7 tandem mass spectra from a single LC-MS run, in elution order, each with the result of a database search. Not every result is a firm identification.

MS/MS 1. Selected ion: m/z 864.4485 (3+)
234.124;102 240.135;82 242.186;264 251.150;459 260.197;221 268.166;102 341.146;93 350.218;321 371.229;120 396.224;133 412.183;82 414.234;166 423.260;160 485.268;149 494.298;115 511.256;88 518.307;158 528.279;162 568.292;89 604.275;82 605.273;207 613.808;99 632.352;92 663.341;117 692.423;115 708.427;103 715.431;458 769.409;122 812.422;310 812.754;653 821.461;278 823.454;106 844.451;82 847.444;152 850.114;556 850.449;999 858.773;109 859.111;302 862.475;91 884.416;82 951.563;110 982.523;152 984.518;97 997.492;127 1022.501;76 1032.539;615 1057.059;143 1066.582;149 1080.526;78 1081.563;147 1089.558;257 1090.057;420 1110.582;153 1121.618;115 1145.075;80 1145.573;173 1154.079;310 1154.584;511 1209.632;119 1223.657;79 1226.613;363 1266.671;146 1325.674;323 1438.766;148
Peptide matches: {"(carb)-IKENPNEATLLVC(cam)DKDTLAYLK": "85%"}
Species: Nematostella vectensis
Annotated peaks: 260.197 -> y2 | 423.260 -> y3 | 494.298 -> y4 | 708.427 -> y6 | 823.454 -> y7 | 951.563 -> y8 | 1066.582 -> y9 | 1226.613 -> y10 | 613.808 -> y10^2 | 1325.674 -> y11 | 663.341 -> y11^2 | 1438.766 -> y12 | 862.475 -> y15^2 | 1032.539 -> y18^2 | 1089.558 -> y19^2 | 1154.079 -> y20^2 | 812.422 -> y21^3 | 414.234 -> b3 | 528.279 -> b4 | 1266.671 -> b11 | 242.186 -> y2-H2O | 1145.075 -> y20-H2O^2 | 1145.573 -> y20-NH3^2 | 268.166 -> b2-NH3 | 396.224 -> b3-H2O | 511.256 -> b4-NH3 | 1022.501 -> b9-H2O | 568.292 -> b10-H2O^2 | 858.773 -> parent-NH3^3 | 341.146 -> internal ENP | 412.183 -> internal PNEA | 812.754 -> y21^3 13C | 859.111 -> parent-NH3^3 13C | 1090.057 -> y19^2 13C | 1154.584 -> y20^2 13C

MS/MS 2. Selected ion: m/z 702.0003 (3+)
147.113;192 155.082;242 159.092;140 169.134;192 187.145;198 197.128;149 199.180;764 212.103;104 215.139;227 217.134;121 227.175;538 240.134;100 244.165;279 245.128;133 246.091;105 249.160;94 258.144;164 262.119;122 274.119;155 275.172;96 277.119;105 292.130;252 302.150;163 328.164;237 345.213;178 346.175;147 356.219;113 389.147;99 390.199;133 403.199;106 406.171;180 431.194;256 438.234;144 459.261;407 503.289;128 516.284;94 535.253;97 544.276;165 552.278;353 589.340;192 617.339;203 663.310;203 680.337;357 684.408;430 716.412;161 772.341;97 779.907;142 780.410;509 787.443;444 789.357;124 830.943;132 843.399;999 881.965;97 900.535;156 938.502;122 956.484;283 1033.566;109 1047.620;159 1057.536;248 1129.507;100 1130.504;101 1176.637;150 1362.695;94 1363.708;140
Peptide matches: {"GPFEINMEQTLYQNYQK picked at isotope +1": "99%"}
Species: Nematostella vectensis
Annotated peaks: 147.113 -> y1 | 275.172 -> y2 | 438.234 -> y3 | 552.278 -> y4 | 680.337 -> y5 | 843.399 -> y6 | 956.484 -> y7 | 1057.536 -> y8 | 155.082 -> b2 | 302.150 -> b3 | 431.194 -> b4 | 544.276 -> b5 | 789.357 -> b7 | 258.144 -> y2-NH3 | 535.253 -> y4-NH3 | 663.310 -> y5-NH3 | 772.341 -> b7-NH3 | 1129.507 -> b10-H2O | 403.199 -> a4 | 516.284 -> a5 | 389.147 -> internal MEQ | 390.199 -> internal FEI | 406.171 -> internal YQN | 1130.504 -> b10-H2O 13C

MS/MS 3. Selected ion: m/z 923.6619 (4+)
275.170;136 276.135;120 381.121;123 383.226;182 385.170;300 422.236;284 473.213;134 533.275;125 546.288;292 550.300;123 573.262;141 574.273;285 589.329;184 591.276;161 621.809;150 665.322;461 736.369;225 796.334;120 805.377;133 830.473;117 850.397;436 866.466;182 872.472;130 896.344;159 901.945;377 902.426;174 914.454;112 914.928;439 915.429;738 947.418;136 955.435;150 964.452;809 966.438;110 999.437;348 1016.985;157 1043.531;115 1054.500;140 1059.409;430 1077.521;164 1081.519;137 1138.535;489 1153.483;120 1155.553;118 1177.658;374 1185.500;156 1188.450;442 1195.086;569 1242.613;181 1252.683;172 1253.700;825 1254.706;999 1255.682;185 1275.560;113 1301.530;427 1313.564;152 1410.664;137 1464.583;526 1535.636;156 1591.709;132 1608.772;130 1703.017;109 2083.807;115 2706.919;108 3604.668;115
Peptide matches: {"LRGLC(cam)GDMN(-nh3)GEQYDEFQSPTGEFLNNADQFQK": "15%", "LRGLC(cam)GDMNGEQYDEFQ(-nh3)SPTGEFLNNADQFQK": "10%", "LRGLC(cam)GDMNGEQ(-nh3)YDEFQSPTGEFLNNADQFQK": "5%"}
Annotated peaks under the best match: 275.170 -> y2 | 422.236 -> y3 | 550.300 -> y4 | 665.322 -> y5 | 736.369 -> y6 | 850.397 -> y7 | 964.452 -> y8 | 1077.521 -> y9 | 1410.664 -> y12 | 1608.772 -> y14 | 2083.807 -> b18 | 533.275 -> y4-NH3 | 947.418 -> y8-NH3 | 1591.709 -> y14-NH3 | 385.170 -> internal PTGE

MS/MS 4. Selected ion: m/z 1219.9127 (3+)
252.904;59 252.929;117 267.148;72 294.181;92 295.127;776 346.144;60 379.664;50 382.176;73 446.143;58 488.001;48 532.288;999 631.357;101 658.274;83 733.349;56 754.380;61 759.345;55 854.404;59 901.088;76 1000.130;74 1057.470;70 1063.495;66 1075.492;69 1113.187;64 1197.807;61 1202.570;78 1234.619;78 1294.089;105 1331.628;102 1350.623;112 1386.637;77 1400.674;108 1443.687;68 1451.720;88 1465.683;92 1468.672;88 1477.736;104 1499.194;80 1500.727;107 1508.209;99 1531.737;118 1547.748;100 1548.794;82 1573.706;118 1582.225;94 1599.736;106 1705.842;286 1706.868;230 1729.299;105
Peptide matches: {"SIPTLMEWN(deam)TTKEPLGDEQC(cam)QKAELVESFFE": "55%", "SIPTLMEWNTTKEPLGDEQ(deam)C(cam)QKAELVESFFE": "10%", "SIPTLMEWNTTKEPLGDEQC(cam)Q(deam)KAELVESFFE": "10%"}
Annotated peaks under the best match: 295.127 -> y2 | 658.274 -> y5 | 1063.495 -> y18^2 | 1350.623 -> y23^2 | 1573.706 -> y26^2 | 1729.299 -> y29^2 | 1500.727 -> b26^2 | 1468.672 -> y12-H2O | 1499.194 -> y25-H2O^2 | 754.380 -> b7-H2O | 382.176 -> internal SFF

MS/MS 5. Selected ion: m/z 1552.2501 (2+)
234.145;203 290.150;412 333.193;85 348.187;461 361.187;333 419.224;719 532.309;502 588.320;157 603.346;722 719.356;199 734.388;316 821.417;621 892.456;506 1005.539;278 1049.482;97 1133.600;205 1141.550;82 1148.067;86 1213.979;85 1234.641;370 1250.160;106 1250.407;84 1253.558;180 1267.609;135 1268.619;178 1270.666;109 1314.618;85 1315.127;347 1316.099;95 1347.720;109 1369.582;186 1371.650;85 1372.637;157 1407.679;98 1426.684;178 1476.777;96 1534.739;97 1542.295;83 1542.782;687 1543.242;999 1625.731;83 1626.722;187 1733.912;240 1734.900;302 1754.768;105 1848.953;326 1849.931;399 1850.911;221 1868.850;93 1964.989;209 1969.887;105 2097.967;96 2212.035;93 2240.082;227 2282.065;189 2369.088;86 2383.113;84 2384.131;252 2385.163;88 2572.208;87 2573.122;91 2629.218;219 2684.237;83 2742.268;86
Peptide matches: {"AAFALGGMGSGFADDKEELTQLASMALANSK picked at isotope +2": "50%", "AAFALGGMGSGFADDKEELTQ(deam)LASMALANSK picked at isotope +1": "45%"}
Annotated peaks under the best match: 234.145 -> y2 | 348.187 -> y3 | 419.224 -> y4 | 532.309 -> y5 | 603.346 -> y6 | 734.388 -> y7 | 821.417 -> y8 | 892.456 -> y9 | 1005.539 -> y10 | 1133.600 -> y11 | 1234.641 -> y12 | 1347.720 -> y13 | 1476.777 -> y14 | 1733.912 -> y16 | 1848.953 -> y17 | 1314.618 -> y26^2 | 290.150 -> b3 | 361.187 -> b4 | 588.320 -> b7 | 719.356 -> b8 | 1253.558 -> b14 | 1625.731 -> b17 | 1754.768 -> b18 | 1049.482 -> b12-H2O | 333.193 -> a4 | 1315.127 -> y26^2 13C | 1626.722 -> b17 13C

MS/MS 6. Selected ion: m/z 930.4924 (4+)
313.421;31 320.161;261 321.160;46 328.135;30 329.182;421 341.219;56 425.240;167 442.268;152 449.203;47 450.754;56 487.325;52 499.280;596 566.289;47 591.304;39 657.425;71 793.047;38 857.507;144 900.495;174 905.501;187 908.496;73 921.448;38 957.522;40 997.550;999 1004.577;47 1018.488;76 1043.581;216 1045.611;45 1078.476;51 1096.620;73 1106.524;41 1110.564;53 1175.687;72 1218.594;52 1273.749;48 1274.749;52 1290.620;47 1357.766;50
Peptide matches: {"SIQLPAETVSTMLSC(cam)LQVYLATSQVPPGMVEVIR picked at isotope +1": "60%"}
Annotated peaks: 900.495 -> y8 | 450.754 -> y8^2 | 997.550 -> y9 | 499.280 -> y9^2 | 1096.620 -> y10 | 329.182 -> b3 | 442.268 -> b4 | 425.240 -> b4-NH3 | 1110.564 -> b11-NH3 | 341.219 -> internal LQV

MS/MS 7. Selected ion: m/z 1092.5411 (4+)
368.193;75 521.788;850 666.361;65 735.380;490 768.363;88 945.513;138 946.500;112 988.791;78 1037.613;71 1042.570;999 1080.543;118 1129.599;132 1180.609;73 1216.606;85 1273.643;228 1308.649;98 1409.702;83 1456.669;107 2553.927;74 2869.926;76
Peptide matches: {"NELTFYAQLVETGPQLEQLMTDLN(deam)TELGSSPPLPGSFTAR picked at isotope +1": "25%", "NELTFYAQLVETGPQLEQLMTDLNTELGSSPPLPGSFTAR picked at isotope +2": "15%", "NELTFYAQLVETGPQ(deam)LEQLMTDLNTELGSSPPLPGSFTAR picked at isotope +1": "10%", "NELTFYAQLVETGPQLEQ(deam)LMTDLNTELGSSPPLPGSFTAR picked at isotope +1": "5%"}
Annotated peaks under the best match: 735.380 -> y7 | 368.193 -> y7^2 | 945.513 -> y9 | 1042.570 -> y10 | 521.788 -> y10^2 | 1129.599 -> y11 | 1273.643 -> y13 | 768.363 -> b6 | 1080.543 -> b9 | 1308.649 -> b11 | 1409.702 -> b12

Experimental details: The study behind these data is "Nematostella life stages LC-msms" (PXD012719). The analysed material came from Nematostella vectensis. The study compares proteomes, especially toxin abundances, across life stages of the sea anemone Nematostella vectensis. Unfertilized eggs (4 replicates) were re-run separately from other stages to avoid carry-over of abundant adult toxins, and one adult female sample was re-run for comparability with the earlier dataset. The proteins underwent trypsin digestion. Which instrument and fragmentation? Q Exactive and HCD.